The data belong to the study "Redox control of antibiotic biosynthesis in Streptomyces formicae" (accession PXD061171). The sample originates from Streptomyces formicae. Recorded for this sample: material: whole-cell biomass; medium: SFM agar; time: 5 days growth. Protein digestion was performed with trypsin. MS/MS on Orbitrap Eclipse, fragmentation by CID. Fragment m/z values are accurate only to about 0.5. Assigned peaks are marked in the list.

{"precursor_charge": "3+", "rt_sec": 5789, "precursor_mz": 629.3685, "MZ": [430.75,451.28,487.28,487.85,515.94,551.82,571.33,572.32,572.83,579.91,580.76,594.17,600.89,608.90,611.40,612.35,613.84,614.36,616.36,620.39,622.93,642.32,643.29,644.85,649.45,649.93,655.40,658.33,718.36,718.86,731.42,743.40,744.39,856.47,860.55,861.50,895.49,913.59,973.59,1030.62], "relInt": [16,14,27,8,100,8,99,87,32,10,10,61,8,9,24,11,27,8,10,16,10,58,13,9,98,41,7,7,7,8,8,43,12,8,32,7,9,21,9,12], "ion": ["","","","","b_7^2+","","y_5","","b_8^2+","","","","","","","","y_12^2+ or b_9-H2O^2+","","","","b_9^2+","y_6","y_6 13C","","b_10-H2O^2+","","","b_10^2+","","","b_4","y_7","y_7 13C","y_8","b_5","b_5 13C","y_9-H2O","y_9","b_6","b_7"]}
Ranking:
1. [+304.2071]-EILAEIGLTAPDIAR | 0.99
Modified residues: a TMTpro tag on the N-terminus; Elemental formula: C78[13C]7H145N19[15N]2O26; Share of listed intensity explained: 60%; Protein match: 1-deoxy-D-xylulose-5-phosphate synthase (dxs, A0A291QIA1); Species: Streptomyces formicae; Precursor neutral mass: 1885.084 Da